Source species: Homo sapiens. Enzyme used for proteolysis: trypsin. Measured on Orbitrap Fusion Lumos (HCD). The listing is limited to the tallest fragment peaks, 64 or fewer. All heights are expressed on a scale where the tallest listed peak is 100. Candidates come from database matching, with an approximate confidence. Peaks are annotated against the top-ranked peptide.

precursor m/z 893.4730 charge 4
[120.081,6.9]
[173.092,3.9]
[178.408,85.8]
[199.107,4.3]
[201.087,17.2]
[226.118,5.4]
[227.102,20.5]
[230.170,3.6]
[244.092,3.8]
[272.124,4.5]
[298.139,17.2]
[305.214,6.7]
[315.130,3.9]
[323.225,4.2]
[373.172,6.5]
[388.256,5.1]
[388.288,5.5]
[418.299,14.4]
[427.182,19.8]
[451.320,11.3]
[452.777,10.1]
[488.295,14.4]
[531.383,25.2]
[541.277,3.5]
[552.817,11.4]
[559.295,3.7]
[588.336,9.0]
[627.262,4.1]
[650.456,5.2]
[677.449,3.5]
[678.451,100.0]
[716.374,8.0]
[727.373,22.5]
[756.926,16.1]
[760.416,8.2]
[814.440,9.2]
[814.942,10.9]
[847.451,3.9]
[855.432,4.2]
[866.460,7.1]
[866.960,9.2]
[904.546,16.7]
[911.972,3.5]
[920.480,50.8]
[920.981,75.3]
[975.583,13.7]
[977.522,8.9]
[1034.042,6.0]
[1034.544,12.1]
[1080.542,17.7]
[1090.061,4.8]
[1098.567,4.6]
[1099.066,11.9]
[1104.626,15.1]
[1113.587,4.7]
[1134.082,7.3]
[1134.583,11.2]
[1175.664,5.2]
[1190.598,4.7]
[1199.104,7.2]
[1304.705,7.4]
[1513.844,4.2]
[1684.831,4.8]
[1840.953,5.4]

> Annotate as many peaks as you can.
y3 (373.172) | y6 (727.373) | y7 (855.432) | y9 (1080.542) | y10++ (756.926) | y11++ (814.440) | y13++ (920.480) | y15++ (1034.042) | y16++ (1098.567) | y17++ (1134.082) | b1 (418.299) | b2 (531.383) | b3 (678.451) | b5 (904.546) | b6 (975.583) | b7 (1104.626) | b8 (1175.664) | b9 (1304.705) | y13-NH3++ (911.972) | y16-NH3++ (1090.061) | a3 (650.456) | EA-CO internal (173.092) | PT internal (199.107) | EA internal (201.087) | PQ internal (226.118) | PE internal (227.102) | EN internal (244.092) | AEA internal (272.124) | PEA internal (298.139) | AEN internal (315.130) | PEAE internal (427.182) | PEAEAE internal (627.262) | PDDK[TMTpro] internal (760.416) | F immonium (120.081) | whole tag (305.214) | y11++ M+1 (814.942) | y13++ M+1 (920.981) | y15++ M+1 (1034.544) | y16++ M+1 (1099.066) | y17++ M+1 (1134.583)

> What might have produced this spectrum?
[TMTpro]-LLFPEAEAEAENLPDDK[TMTpro]PQQPTRPQE [very high, 99%]

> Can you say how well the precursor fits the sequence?
The theoretical m/z is 893.4697, which gives an error of +3.6 ppm.

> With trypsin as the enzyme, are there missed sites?
Zero.